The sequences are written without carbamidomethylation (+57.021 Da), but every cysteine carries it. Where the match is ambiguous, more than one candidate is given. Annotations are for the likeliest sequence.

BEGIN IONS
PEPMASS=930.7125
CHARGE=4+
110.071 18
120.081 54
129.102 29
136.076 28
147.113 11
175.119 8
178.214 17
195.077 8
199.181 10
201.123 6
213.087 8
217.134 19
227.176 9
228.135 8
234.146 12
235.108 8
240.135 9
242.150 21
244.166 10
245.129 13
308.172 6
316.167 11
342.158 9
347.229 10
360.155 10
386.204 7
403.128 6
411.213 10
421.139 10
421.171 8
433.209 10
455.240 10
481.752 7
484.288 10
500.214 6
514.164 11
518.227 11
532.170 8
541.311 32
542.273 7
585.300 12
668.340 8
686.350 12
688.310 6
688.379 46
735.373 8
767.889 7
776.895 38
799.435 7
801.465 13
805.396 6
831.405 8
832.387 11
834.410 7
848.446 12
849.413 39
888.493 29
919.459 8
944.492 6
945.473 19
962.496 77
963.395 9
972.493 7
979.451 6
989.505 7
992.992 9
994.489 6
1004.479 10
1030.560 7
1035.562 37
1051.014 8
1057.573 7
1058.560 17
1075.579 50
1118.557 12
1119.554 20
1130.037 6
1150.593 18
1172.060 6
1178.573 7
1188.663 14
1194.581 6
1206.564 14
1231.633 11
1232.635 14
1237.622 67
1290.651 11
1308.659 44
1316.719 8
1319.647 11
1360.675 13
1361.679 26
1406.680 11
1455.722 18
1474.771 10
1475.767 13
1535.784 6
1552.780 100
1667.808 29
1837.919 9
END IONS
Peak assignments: 110.071: imm(H), 120.081: imm(F), 129.102: y1-H2O, 136.076: imm(Y), 147.113: y1, 199.181: internal LI-CO, 201.123: internal SI, 213.087: internal DP, 217.134: internal PF-CO, 227.176: internal LI, 234.146: y2, 235.108: internal FS, 242.150: internal LQ, 245.129: internal PF, 308.172: internal GHI, 316.167: internal PFA, 342.158: internal FGH, 347.229: y3, 360.155: internal DPF, 421.171: internal GTDF, 433.209: internal DFGI, 455.240: internal IFGH, 484.288: y4, 518.227: internal PFASD, 541.311: y5, 688.379: y6, 767.889: y14-H2O(2+), 776.895: y14(2+), 801.465: y7, 834.410: y15(2+), 888.493: y8, 919.459: y17(2+), 992.992: y18(2+), 1035.562: y9, 1150.593: y10, 1237.622: y11, 1290.651: y12-H2O, 1308.659: y12, 1455.722: y13, 1552.780: y14, 1667.808: y15, 1837.919: y17
Call: (+42.01)-ISDKNTYLILQMGTDFGIDPFASDFSIFGHISK - 98%
Molecular formula: C171H255N39O52S
Monoisotopic mass: 3718.8229 Da
Matched intensity: 55%
Observed mass: 3718.821 Da
Stretches of unproven order: I1-D15, G17-I18

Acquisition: The biological material was derived from Borreliella burgdorferi. Sample details: run type: fraction series; strain: B31-5A4; extract: total proteome, high pH reversed-phase fractionation; fraction: fraction 13.